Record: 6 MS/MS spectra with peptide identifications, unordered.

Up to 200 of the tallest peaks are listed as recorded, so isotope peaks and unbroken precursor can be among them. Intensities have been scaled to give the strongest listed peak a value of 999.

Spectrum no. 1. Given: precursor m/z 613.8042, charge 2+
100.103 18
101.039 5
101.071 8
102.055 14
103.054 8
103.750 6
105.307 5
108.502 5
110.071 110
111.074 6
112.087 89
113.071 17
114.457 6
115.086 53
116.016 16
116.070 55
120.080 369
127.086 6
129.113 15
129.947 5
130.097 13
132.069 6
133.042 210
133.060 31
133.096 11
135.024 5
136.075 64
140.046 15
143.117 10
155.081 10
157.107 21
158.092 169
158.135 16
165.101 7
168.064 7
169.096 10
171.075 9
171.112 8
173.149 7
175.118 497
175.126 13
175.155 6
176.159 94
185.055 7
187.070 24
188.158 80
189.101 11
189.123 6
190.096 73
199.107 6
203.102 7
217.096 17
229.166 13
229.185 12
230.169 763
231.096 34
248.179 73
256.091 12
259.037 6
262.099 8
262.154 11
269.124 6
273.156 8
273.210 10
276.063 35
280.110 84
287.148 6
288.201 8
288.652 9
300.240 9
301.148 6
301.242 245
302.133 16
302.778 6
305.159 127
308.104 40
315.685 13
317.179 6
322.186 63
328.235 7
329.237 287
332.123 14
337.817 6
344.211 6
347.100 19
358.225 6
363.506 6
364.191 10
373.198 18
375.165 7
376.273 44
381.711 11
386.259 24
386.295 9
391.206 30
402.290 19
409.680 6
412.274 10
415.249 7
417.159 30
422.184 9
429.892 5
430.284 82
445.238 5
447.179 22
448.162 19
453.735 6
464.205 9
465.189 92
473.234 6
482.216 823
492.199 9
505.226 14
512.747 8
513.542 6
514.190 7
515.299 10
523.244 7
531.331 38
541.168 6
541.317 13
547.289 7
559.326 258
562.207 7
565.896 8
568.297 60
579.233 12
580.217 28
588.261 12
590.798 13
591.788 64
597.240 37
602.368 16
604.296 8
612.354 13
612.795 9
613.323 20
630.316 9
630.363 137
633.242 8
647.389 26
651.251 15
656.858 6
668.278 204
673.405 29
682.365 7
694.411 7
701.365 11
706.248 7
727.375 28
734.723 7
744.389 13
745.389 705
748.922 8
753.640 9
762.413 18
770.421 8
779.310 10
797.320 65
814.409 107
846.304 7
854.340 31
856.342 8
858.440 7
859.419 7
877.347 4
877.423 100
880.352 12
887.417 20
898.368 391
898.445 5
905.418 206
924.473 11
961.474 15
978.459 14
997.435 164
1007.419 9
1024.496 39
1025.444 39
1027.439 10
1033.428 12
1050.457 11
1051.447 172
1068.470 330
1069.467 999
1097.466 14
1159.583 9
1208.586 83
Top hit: [+229.1629]-VTEADC[+57.0215]FR 99%
Modified residues: a TMT 6/10/11-plex tag on the N-terminus and carbamidomethylation on C6; Elemental formula: C49[13C]4H84N13[15N]O17S; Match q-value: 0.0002
Ions assigned: y_3 (482.22) | cleaved tag (230.17) | b_5 (745.39) | y_1 (175.12) | y_7 (898.37) | imm. F (120.08) | b_1 (329.24) | b_3 (559.33) | a_1 (301.24) | imm. C(cam) (133.04) | b_6 (905.42) | y_5 (668.28) | y_1-NH3 (158.09) | b_4 (630.36) | y_2-NH3 (305.16) | a_6 (877.42) | y_3-NH3 (465.19) | imm. R-NH3 (112.09) | int(C[+57.0215]F-CO) (280.11) | b_2 (430.28) | y_6 (797.32) | y_2 (322.19) | int(C[+57.0215]F) (308.10) | a_3 (531.33) | y_4 (597.24) | int(DC[+57.0215]) (276.06) | int(TE) (231.10) | int(TEAD) (417.16) | b_5-H2O (727.38) | y_4-NH3 (580.22) | int(AD) (187.07) | y_1-H2O (157.11) | int(ADC[+57.0215]) (347.10) | a_2 (402.29) | int(TEA) (302.13) | a_4 (602.37) | y_5-NH3 (651.25) | imm. R (129.11) | imm. E (102.06) | b_3-H2O (541.32) | y_7-H2O (880.35) | y_4-H2O (579.23) | y_6-H2O (779.31) | b_2-H2O (412.27) | y_3-H2O (464.21) | int(TE-CO) (203.10)

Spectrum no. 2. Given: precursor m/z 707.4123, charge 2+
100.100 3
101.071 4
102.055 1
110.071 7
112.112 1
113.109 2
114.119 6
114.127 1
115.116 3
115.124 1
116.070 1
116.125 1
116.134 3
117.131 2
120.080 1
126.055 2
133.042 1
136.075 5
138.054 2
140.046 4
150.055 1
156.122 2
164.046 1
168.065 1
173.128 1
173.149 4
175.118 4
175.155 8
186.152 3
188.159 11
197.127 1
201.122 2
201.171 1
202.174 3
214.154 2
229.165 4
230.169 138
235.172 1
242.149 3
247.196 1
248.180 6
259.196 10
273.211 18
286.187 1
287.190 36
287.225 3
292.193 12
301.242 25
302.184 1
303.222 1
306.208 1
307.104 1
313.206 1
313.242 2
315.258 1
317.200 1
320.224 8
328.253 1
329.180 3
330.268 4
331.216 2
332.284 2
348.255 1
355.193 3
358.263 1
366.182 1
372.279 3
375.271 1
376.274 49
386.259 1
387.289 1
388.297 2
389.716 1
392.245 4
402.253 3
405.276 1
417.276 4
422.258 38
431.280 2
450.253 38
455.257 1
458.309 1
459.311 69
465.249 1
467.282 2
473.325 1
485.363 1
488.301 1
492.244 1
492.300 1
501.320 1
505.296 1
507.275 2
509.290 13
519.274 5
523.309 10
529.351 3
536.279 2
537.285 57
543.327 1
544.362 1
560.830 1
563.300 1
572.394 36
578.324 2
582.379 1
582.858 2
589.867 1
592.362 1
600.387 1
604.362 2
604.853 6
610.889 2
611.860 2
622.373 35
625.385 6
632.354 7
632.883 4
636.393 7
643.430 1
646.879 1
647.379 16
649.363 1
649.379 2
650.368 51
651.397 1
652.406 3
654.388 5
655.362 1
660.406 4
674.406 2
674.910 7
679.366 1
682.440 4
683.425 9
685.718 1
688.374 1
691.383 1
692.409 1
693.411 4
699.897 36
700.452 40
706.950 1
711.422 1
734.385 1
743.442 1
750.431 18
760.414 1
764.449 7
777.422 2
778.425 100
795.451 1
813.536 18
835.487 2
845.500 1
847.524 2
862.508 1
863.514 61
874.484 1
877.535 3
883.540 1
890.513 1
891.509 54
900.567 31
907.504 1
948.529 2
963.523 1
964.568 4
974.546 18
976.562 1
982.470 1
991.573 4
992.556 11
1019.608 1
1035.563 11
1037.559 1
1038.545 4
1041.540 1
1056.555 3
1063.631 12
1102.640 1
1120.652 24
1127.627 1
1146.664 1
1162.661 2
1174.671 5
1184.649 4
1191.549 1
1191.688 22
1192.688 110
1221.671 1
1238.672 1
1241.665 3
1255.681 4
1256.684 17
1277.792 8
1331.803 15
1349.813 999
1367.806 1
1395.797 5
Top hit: [+229.1629]-GYSIQIM[+15.9949]K[+229.1629] 99%
Modified residues: a TMT 6/10/11-plex tag on the N-terminus, oxidation on M7 and a TMT 6/10/11-plex tag on K8; Elemental formula: C58[13C]8H110N12[15N]2O17S; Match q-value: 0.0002
Ions assigned: cleaved tag (230.17) | b_5 (778.43) | y_2-CH4SO (459.31) | a_6 (863.51) | b_3 (537.29) | b_6 (891.51) | b_4 (650.37) | y_1 (376.27) | y_4-CH4SO (700.45) | a_2 (422.26) | b_2 (450.25) | y_3-CH4SO (572.39) | b_1 (287.19) | a_4 (622.37) | y_6-CH4SO (900.57) | b_7-CH4SO (974.55) | y_5-CH4SO (813.54) | a_5 (750.43) | a_3 (509.29) | y_7-CH4SO (1063.63) | y_2 (523.31) | a_1 (259.20) | y_3 (636.39) | y_4 (764.45) | b_4-H2O (632.35) | imm. Y (136.08) | b_3-H2O (519.27) | b_7 (1038.55) | y_6 (964.57) | imm. Q (101.07) | y_5 (877.54) | y_1-H2O (358.26) | y_7 (1127.63) | b_5-H2O (760.41) | b_6-NH3 (874.48) | y_2-H2O (505.30)

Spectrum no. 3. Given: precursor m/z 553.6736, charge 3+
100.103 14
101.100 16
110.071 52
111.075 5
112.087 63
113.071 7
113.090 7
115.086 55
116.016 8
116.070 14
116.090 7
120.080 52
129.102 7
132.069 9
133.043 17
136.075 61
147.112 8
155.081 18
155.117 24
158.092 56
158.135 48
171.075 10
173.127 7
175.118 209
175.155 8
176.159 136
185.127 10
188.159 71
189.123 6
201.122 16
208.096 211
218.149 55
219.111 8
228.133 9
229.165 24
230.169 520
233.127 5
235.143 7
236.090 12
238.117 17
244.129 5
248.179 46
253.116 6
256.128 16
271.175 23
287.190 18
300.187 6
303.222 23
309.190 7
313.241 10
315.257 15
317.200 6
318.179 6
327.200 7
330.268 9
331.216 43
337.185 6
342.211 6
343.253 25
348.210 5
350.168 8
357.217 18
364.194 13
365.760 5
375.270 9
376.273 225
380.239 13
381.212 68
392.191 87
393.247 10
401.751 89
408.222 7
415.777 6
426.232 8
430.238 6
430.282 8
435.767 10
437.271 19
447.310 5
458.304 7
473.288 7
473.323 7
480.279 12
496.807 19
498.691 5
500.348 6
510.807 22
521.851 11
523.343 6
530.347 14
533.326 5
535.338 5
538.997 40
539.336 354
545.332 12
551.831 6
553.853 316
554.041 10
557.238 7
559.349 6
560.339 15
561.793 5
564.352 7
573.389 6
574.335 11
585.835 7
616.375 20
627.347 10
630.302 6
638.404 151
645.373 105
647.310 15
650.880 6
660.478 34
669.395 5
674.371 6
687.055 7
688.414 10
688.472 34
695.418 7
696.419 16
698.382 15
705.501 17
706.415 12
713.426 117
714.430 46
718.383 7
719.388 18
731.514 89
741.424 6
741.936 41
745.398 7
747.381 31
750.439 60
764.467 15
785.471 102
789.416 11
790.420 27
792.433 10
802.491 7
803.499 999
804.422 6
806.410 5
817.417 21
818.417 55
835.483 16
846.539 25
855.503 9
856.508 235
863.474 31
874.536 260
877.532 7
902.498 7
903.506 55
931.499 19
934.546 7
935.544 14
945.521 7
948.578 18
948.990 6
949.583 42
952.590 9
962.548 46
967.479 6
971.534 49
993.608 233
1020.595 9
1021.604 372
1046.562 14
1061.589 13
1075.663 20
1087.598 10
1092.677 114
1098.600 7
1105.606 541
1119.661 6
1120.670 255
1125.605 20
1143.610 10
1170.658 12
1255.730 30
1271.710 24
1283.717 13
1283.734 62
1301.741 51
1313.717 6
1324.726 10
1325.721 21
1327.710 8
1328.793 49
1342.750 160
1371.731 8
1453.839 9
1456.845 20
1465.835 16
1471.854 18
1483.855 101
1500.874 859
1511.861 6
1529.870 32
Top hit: [+229.1629]-TK[+229.1629]DAFVYK[+229.1629] 99%
Modified residues: a TMT 6/10/11-plex tag on the N-terminus, a TMT 6/10/11-plex tag on K2 and a TMT 6/10/11-plex tag on K8; Elemental formula: C70[13C]12H130N13[15N]3O19; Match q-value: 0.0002
Ions assigned: b_3 (803.50) | cleaved tag (230.17) | b_5 (1021.60) | y_2 (539.34) | b_4 (874.54) | b_6 (1120.67) | y_5 (856.51) | a_5 (993.61) | y_1 (376.27) | y_3 (638.40) | a_6 (1092.68) | y_4 (785.47) | b_7 (1283.73) | imm. Y (136.08) | imm. F (120.08) | y_7 (1328.79) | y_6 (971.53) | b_1 (331.22) | a_2 (660.48) | b_2 (688.47) | a_4 (846.54) | a_1 (303.22) | b_3-H2O^2+ (393.25) | b_6-H2O^2+ (551.83) | int(AFV) (318.18)

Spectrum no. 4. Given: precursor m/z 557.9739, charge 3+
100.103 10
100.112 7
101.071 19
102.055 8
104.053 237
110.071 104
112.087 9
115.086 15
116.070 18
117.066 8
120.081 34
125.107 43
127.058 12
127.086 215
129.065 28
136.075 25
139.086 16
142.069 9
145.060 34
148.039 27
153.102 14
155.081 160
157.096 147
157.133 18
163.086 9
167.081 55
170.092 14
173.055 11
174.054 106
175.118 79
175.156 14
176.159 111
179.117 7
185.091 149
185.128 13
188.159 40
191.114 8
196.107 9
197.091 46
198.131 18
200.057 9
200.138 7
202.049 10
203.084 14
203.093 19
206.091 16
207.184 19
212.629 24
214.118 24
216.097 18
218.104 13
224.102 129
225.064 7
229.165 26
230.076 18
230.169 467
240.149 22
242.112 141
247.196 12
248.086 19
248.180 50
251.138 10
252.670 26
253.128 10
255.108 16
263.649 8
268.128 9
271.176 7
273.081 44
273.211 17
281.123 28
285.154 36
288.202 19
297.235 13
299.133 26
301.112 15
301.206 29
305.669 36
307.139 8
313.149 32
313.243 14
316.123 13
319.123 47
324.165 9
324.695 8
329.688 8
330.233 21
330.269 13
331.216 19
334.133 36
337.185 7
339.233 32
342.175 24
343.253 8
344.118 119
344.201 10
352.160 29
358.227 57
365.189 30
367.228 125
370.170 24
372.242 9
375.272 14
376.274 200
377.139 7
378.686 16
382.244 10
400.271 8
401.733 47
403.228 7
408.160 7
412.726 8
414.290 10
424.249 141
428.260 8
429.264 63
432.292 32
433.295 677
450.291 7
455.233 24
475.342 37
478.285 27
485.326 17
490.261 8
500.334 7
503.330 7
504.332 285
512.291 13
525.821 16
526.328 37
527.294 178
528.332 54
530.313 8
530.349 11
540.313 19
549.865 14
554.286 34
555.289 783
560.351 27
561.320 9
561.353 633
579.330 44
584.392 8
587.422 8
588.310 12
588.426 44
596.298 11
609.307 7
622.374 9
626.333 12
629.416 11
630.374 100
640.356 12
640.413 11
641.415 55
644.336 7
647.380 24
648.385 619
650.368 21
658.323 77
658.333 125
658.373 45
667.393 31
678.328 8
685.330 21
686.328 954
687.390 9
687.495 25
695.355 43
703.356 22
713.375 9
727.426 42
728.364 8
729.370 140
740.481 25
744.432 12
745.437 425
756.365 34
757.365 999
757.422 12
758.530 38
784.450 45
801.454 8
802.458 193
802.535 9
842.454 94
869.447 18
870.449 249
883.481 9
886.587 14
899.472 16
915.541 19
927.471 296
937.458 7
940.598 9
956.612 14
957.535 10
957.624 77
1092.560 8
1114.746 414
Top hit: [+229.1629]-HGMMALGPSGAGK[+229.1629] 99%
Modified residues: a TMT 6/10/11-plex tag on the N-terminus and a TMT 6/10/11-plex tag on K13; Elemental formula: C66[13C]8H124N18[15N]2O19S2; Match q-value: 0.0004
Ions assigned: b_5 (757.37) | b_4 (686.33) | b_3 (555.29) | y_2 (433.30) | y_4 (561.35) | y_5 (648.39) | cleaved tag (230.17) | y_6 (745.44) | b_7 (927.47) | y_3 (504.33) | b_6 (870.45) | imm. M (104.05) | int(GP-CO) (127.09) | y_1 (376.27) | y_7 (802.46) | a_3 (527.29) | int(GP) (155.08) | int(PS) (185.09) | int(PS-CO) (157.10) | int(GPS) (242.11) | b_2 (424.25) | a_5 (729.37) | int(GPS-H2O) (224.10) | a_4 (658.33) | b_1 (367.23) | imm. H (110.07) | y_5-H2O (630.37) | a_6 (842.45) | int(PS-H2O) (167.08) | y_7^2+ (401.73) | y_7-H2O (784.45) | y_6-H2O (727.43) | int(SG) (145.06) | int(PSGA) (313.15) | a_1 (339.23) | int(GA) (129.07) | y_3^2+ (252.67) | int(GPSG) (299.13) | b_7-H2O^2+ (455.23) | int(PSGAG) (370.17) | b_2^2+ (212.63) | int(GA-CO) (101.07) | y_8 (915.54) | int(AL-CO) (157.13) | int(SGA) (216.10) | a_7 (899.47) | int(MA) (203.08) | int(AL) (185.13) | int(SG-CO) (117.07) | y_5^2+ (324.70) | y_12-H2O^2+ (644.34)

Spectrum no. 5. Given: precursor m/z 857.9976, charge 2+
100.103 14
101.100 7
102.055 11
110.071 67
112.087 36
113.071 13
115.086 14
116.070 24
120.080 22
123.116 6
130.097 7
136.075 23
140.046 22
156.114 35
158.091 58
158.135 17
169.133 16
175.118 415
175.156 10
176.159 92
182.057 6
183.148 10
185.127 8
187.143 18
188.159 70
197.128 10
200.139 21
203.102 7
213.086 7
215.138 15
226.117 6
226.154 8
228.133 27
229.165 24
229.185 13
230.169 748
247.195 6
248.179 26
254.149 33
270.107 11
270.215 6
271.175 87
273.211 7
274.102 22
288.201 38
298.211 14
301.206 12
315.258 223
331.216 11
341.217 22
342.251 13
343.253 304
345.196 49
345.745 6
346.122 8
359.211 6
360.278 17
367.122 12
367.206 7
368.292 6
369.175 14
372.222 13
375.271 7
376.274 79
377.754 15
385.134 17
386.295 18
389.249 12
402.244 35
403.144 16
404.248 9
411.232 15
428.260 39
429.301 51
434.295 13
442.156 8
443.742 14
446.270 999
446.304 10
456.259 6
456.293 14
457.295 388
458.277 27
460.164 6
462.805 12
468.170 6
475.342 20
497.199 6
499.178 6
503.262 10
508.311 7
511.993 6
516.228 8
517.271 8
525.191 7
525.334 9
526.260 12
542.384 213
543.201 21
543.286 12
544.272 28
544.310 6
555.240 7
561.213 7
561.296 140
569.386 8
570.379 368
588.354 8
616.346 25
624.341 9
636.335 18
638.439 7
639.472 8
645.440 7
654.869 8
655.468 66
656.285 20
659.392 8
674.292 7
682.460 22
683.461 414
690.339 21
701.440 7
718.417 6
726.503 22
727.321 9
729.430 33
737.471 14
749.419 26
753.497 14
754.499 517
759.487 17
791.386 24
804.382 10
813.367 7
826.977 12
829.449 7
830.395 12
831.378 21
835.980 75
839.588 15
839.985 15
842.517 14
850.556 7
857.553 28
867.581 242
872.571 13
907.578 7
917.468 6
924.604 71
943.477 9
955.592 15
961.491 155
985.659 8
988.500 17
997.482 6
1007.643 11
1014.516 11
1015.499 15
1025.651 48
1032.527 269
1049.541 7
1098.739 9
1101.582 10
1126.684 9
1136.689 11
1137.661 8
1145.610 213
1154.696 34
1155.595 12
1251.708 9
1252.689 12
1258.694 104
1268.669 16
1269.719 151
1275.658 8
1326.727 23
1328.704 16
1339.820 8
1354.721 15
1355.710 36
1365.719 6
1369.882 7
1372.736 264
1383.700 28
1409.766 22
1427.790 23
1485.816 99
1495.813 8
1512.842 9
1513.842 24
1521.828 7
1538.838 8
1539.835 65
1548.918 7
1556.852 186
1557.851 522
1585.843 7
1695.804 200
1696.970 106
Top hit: [+229.1629]-LNLLAIGTEDGTLR 99%
Modified residues: a TMT 6/10/11-plex tag on the N-terminus; Elemental formula: C72[13C]4H132N19[15N]O24; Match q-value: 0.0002
Ions assigned: y_4 (446.27) | cleaved tag (230.17) | b_5 (754.50) | y_1 (175.12) | b_4 (683.46) | b_2 (457.30) | b_3 (570.38) | b_1 (343.25) | y_10 (1032.53) | y_13 (1372.74) | b_6 (867.58) | a_1 (315.26) | a_3 (542.38) | y_11 (1145.61) | y_9 (961.49) | b_10 (1269.72) | y_5 (561.30) | y_12 (1258.69) | y_2-NH3 (271.18) | b_7 (924.60) | a_4 (655.47) | y_1-NH3 (158.09) | a_2 (429.30) | b_8 (1025.65) | y_4-H2O (428.26) | y_2 (288.20) | imm. R-NH3 (112.09) | y_13-NH3 (1355.71) | b_9 (1154.70) | y_5-NH3 (544.27) | int(NL) (228.13) | y_7 (791.39) | b_12 (1427.79) | a_5 (726.50) | int(NLL) (341.22) | b_12-H2O (1409.77) | int(DGT) (274.10) | int(NL-CO) (200.14) | y_8-NH3 (831.38) | y_6 (690.34) | int(TL-CO) (187.14) | int(GTED) (403.14) | int(TL) (215.14) | a_6 (839.59) | y_13-H2O (1354.72) | y_10-NH3 (1015.50) | int(LLA) (298.21) | b_5-NH3 (737.47) | y_3-NH3 (372.22) | y_8-H2O (830.40) | y_3 (389.25) | y_5-H2O (543.29) | b_10-NH3 (1252.69) | y_10-H2O (1014.52) | imm. E (102.06) | b_9-H2O (1136.69) | b_8-H2O (1007.64) | int(TL-H2O) (197.13) | b_10-H2O (1251.71) | y_9-H2O (943.48) | int(TED) (346.12) | b_9-NH3 (1137.66) | int(LA) (185.13) | b_6-NH3 (850.56) | b_7-NH3 (907.58)

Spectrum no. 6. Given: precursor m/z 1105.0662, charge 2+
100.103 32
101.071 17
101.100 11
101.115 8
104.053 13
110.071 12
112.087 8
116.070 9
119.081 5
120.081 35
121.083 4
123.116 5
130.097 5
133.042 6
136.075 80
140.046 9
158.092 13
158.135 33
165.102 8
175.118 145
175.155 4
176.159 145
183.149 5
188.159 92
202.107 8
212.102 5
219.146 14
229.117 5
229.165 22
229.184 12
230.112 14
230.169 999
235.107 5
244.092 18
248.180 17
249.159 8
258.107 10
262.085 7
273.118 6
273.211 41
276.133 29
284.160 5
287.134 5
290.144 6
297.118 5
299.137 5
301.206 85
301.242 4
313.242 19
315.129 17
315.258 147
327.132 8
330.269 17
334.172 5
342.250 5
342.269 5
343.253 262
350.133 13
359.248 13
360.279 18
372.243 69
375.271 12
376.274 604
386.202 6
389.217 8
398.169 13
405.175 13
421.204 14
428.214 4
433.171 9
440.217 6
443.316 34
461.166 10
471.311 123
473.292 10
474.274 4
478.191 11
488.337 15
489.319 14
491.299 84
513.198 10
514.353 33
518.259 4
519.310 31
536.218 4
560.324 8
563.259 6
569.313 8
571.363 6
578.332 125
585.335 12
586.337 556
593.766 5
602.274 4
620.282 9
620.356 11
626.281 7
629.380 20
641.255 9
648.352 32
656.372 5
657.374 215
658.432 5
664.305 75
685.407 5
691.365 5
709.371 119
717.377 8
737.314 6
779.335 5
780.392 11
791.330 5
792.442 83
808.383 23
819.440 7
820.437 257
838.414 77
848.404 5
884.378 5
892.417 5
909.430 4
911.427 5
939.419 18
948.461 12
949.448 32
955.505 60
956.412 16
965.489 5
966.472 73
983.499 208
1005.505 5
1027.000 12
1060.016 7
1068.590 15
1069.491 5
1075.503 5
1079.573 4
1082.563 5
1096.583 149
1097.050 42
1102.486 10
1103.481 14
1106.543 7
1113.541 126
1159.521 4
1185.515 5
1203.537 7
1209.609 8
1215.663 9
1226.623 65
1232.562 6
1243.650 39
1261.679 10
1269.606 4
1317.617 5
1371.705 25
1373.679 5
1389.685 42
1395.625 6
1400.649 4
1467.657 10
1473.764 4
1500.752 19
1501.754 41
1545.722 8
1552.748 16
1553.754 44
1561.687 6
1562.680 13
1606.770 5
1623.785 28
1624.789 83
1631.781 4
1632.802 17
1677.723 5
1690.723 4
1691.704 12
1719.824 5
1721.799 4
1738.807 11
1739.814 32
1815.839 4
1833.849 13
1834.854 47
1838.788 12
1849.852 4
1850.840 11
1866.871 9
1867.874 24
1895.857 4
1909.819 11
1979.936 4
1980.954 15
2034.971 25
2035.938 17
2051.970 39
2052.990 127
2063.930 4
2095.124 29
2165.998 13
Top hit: [+229.1629]-LQDAYYIFQEMSDK[+229.1629] 99%
Modified residues: a TMT 6/10/11-plex tag on the N-terminus and a TMT 6/10/11-plex tag on K14; Elemental formula: C95[13C]8H155N19[15N]2O30S; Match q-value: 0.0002
Ions assigned: cleaved tag (230.17) | y_1 (376.27) | b_3 (586.34) | b_1 (343.25) | b_5 (820.44) | b_4 (657.37) | b_6 (983.50) | b_7 (1096.58) | a_1 (315.26) | y_7 (1113.54) | y_3 (578.33) | b_2 (471.31) | y_4 (709.37) | y_2 (491.30) | a_5 (792.44) | imm. Y (136.08) | y_5 (838.41) | y_6 (966.47) | y_8 (1226.62) | a_6 (955.51) | y_9 (1389.69) | b_8 (1243.65) | imm. F (120.08) | a_2 (443.32) | y_6-NH3 (949.45) | int(FQ) (276.13) | y_11 (1623.79) | b_9 (1371.71) | a_4 (629.38) | b_10 (1500.75) | int(QD) (244.09) | int(QDA) (315.13) | imm. Q (101.07) | y_10 (1552.75) | a_7 (1068.59) | int(QE-CO) (230.11) | int(FQE) (405.18) | int(DAY) (350.13) | y_1-NH3 (359.25) | imm. M (104.05) | int(AYY) (398.17) | b_13 (1833.85) | y_6-H2O (948.46) | y_12 (1738.81) | int(QDAY) (478.19) | int(DAYY) (513.20) | y_2-H2O (473.29) | int(QE) (258.11) | y_13 (1866.87) | a_8 (1215.66) | b_3-NH3 (569.31) | int(YY) (327.13) | int(IFQ) (389.22) | y_3-H2O (560.32) | int(YYI) (440.22) | int(AY) (235.11) | int(YY-CO) (299.14) | b_6-H2O (965.49) | y_11-NH3 (1606.77) | y_4-H2O (691.37) | y_12-NH3 (1721.80) | int(IFQE) (518.26) | b_11 (1631.78) | y_2-NH3 (474.27) | y_13-NH3 (1849.85) | b_13-H2O (1815.84) | int(FQEM) (536.22) | imm. F 13C (121.08)

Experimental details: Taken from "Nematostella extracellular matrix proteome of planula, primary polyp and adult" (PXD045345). Sampled organism(s): Nematostella vectensis. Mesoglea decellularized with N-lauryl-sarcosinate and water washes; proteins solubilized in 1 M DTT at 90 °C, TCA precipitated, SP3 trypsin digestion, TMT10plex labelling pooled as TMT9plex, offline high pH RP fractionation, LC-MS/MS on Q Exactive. Peptides were generated by digestion with trypsin. Instrument for these spectra: Q Exactive.